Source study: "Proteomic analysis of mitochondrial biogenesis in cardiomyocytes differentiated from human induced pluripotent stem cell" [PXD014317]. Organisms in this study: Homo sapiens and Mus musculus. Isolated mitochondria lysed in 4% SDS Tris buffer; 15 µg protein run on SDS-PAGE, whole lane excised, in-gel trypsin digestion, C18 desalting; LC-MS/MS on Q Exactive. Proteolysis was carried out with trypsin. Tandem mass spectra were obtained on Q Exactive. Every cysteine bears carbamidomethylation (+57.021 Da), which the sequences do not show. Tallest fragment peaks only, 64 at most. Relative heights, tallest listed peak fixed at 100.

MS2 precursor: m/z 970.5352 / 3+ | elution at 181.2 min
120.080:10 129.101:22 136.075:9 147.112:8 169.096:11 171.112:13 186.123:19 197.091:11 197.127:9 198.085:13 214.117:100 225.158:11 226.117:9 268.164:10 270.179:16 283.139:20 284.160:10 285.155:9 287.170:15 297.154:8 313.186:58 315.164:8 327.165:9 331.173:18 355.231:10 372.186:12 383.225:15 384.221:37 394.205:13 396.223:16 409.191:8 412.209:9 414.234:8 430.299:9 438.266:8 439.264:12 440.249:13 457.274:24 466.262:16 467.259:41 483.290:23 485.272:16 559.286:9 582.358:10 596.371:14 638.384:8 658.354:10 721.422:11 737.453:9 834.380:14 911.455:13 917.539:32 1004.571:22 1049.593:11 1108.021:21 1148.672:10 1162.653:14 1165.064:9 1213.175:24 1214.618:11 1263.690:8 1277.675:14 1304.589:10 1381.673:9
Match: ASGVGLPGGSLPIKDLAVDSASPVYQAVIK
Match probability: 0.90
Modifications: none
Share of listed intensity explained: 46%
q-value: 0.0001
Stretches of unproven order: A1-V4, P7-V18, S20-A21, P23-V24, Y25-Q26, A27-I29
Explained peaks: y1-18 129.101, imm Y 136.075, y1 147.112, b3-18 198.085, int. GVG 214.117, int. GLP 268.164, int. VGL 270.179, int. SPV 284.160, a4 287.170, b4-18 297.154, b4 315.164, b5 372.186, y4 430.299, a6 457.274, b6-18 467.259, b6 485.272, int. PVYQA 559.286, int. PIKDLA 638.384, int. PVYQAV 658.354, y6 721.422, y8 917.539, y9 1004.571, y11 1162.653, y24^2+ 1213.175, y12 1277.675